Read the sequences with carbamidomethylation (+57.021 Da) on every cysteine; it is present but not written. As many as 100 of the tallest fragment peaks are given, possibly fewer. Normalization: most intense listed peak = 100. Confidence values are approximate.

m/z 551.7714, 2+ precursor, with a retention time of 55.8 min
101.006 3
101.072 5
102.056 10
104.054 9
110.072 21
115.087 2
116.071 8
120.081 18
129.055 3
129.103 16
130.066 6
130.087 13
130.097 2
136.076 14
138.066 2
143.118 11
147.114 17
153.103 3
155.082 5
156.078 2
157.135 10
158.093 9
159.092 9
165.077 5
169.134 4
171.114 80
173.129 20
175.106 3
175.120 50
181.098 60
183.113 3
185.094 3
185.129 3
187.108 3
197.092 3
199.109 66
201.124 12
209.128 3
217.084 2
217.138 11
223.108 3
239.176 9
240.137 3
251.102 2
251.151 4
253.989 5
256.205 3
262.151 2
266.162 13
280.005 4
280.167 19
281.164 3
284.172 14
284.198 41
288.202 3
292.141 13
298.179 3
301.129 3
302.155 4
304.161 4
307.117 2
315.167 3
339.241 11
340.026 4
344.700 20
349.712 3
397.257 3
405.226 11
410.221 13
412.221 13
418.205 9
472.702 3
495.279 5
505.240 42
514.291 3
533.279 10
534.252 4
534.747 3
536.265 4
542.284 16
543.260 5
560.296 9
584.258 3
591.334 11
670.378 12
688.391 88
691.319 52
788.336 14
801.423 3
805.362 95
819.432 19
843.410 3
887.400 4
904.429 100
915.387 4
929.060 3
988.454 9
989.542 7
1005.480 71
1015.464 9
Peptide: PTVNWSNER
Estimated confidence: secure, 99%
Modified residues: none
Formula: C47H71N15O16
Precursor error: +7.2 ppm
Bond coverage: 8 of 8
Source protein: Eukaryotic peptide chain release factor GTP-binding subunit ERF3A (GSPT1, P15170)
Neutral mass: 1101.528 Da
Stretches of unproven order: none
Fragment matches: 904.429 is y7, 805.362 is y6, 171.114 is a2, 1005.480 is y8, 199.109 is b2, 181.098 is b2-H2O, 691.319 is y5, 175.120 is y1, 505.240 is y4, 173.129 is int. TV-CO, 280.167 is b3-H2O, 788.336 is y6-NH3, 412.221 is b4, 201.124 is int. TV, 102.056 is imm. E, 418.205 is y3, 159.092 is imm. W, 158.093 is y1-NH3, 988.454 is y8-NH3, 543.260 is precursor-NH3²⁺, 304.161 is y2, 887.400 is y7-NH3, 183.113 is int. TV-H2O, 315.167 is int. TVN, 298.179 is b3, 301.129 is int. NW

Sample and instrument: Sampled organism(s): Homo sapiens. Sample details: method: Q Exactive, LC-MS/MS. MS2 fragmentation method: HCD.